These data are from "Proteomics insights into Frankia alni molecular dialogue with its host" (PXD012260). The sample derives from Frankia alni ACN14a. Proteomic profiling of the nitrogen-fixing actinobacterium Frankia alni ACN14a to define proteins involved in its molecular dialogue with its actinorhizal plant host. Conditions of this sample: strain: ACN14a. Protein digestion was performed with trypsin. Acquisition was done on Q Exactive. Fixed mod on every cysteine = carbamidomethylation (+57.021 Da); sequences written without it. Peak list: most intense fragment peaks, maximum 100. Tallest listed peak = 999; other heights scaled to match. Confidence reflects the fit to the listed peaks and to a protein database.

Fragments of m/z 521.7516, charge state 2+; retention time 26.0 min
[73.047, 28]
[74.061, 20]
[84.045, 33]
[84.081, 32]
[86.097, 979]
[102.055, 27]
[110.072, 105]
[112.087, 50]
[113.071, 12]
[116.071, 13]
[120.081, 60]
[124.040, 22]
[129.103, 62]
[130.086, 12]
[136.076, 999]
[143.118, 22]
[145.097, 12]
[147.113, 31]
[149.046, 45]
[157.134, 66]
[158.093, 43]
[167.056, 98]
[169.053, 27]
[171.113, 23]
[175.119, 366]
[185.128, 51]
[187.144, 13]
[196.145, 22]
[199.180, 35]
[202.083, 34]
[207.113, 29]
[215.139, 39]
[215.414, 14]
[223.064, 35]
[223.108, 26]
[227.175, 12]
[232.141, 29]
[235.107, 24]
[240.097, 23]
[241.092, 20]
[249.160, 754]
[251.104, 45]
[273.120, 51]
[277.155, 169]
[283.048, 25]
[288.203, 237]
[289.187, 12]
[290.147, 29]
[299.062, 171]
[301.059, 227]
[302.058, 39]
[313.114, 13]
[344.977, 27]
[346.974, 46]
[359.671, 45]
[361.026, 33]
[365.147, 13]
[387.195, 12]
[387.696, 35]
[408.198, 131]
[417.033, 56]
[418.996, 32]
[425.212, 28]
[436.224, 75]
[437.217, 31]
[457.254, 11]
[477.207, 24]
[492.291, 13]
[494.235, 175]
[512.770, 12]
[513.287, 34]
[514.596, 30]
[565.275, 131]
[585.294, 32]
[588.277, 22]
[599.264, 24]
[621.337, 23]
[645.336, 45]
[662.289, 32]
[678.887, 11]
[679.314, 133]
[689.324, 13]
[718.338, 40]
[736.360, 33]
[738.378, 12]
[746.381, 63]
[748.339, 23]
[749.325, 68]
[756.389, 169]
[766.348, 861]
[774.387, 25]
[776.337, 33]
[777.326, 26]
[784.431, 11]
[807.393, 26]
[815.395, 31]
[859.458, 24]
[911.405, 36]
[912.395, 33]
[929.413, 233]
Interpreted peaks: [(136.076, "imm. Y"), (86.097, "imm. L/I"), (766.348, "y7"), (249.160, "a2"), (175.119, "y1"), (929.413, "y8"), (494.235, "y4"), (277.155, "b2"), (679.314, "y6"), (565.275, "y5"), (749.325, "y7-NH3"), (120.081, "imm. F"), (273.120, "y2-NH3"), (112.087, "imm. R-NH3"), (251.104, "internal YS"), (158.093, "y1-NH3"), (911.405, "y8-H2O"), (202.083, "internal SN"), (662.289, "y6-NH3"), (437.217, "y3"), (290.147, "y2"), (223.108, "internal YS-CO"), (477.207, "y4-NH3"), (748.339, "y7-H2O"), (588.277, "b6-H2O"), (365.147, "internal YSN")]
Putative IDs:
  IYSNAGFDR, 99%
Chemical formula: C46H67N13O15
Theoretical neutral mass: 1041.4880 Da
Error: +0.7 ppm
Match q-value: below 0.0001
Source protein: Beta-lactamase-related domain-containing protein (FRAAL1170, Q0RRI7)
Position in protein: 106-114
Order not shown by the fragments: none
Likely interfering peptide: ALLTSTPQGR [z=2] - b2 185.128, y2 232.141, y4 457.254, y6 645.336, y7 746.381, y8 859.458